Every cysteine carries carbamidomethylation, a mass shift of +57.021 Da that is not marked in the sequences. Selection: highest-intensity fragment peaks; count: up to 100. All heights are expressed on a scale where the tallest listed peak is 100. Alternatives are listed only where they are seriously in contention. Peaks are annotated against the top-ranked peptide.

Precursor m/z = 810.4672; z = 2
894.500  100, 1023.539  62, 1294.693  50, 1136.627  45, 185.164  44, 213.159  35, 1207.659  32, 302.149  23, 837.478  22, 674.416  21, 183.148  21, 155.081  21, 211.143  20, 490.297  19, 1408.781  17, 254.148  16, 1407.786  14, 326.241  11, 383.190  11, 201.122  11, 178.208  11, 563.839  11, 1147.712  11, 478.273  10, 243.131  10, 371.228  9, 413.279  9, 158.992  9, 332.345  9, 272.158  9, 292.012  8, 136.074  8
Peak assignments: imm(Y) at 136.074, a2 at 185.164, internal LS at 201.122, b2 at 213.159, internal LE at 243.131, internal LSA-H2O at 254.148, internal LSA at 272.158, b3 at 326.241, b4 at 413.279, y4 at 490.297, y6 at 674.416, y7 at 837.478, y8 at 894.500, y9 at 1023.539, y10 at 1136.627, y11 at 1207.659, y12 at 1294.693, y13 at 1407.786, y13 13C at 1408.781
Leading candidate: VLLSALEGYAITSVR[+28.0313] [0.85]; else something unlisted [0.15]
Chemical formula: C74H126N18O22; Calculated mass: 1618.9294 Da; Precursor mass error: -5.9 ppm; Intensity explained: 75%; Cleavages seen: 9 of 14; From protein: DNA-directed RNA polymerase subunit alpha (rpoA, A5FN15); Protein positions: 44-58; Observed mass: 1618.920 Da

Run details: organism=Flavobacterium johnsoniae UW101. Sample conditions: strain: UW101; material: soluble fraction; extract: SDS-PAGE gel bands, trypsin digest. Protease used: trypsin. Acquisition was done on Orbitrap Fusion Lumos.